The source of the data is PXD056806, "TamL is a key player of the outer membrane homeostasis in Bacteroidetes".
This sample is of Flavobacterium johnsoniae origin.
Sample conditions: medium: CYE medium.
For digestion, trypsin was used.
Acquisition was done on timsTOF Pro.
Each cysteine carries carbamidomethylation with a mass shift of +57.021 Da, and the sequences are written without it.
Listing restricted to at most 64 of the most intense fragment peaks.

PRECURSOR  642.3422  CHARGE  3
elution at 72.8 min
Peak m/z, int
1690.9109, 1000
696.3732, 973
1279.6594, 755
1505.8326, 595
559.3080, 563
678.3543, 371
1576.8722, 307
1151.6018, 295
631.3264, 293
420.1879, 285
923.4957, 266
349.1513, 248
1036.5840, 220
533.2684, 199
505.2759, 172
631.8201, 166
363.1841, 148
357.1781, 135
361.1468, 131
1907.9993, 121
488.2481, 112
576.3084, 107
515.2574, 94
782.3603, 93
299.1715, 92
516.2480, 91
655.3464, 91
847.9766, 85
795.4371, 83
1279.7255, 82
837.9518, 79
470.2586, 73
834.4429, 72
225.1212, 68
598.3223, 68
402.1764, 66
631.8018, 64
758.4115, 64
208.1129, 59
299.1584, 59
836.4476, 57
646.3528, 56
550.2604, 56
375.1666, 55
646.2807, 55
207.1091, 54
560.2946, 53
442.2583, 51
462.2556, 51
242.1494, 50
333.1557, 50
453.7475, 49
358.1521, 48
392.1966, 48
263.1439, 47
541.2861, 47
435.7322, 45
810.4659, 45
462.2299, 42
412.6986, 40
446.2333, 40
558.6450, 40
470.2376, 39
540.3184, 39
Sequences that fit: {"SFNAILQDIQVHPVTDK": "99%"}
Modified residues: none | Chemical formula: C86H137N23O27 | Mass error: -0.3 ppm | Bonds covered: 13 of 16 | Protein's organism: Flavobacterium johnsoniae | Order not fixed by the main ion series: S1-F2, T15-K17
Interpreted peaks: internal LQ at 242.15; internal NAI at 299.17; internal FNA at 333.16; b3 at 349.15; internal LQD at 357.18; y3 at 363.18; b4-H2O at 402.18; b4 at 420.19; y4 at 462.26; internal ILQD at 470.26; a5 at 505.28; b5-H2O at 515.26; b5-NH3 at 516.25; b5 at 533.27; y5 at 559.31; y10^2 at 576.31; y11-H2O^2 at 631.33; y11-NH3^2 at 631.82; b6 at 646.35; y6-H2O at 678.35; y6 at 696.37; y7 at 795.44; y8 at 923.50; y9 at 1036.58; y10 at 1151.60; y11 at 1279.66; y13 at 1505.83; y14 at 1576.87; y15 at 1690.91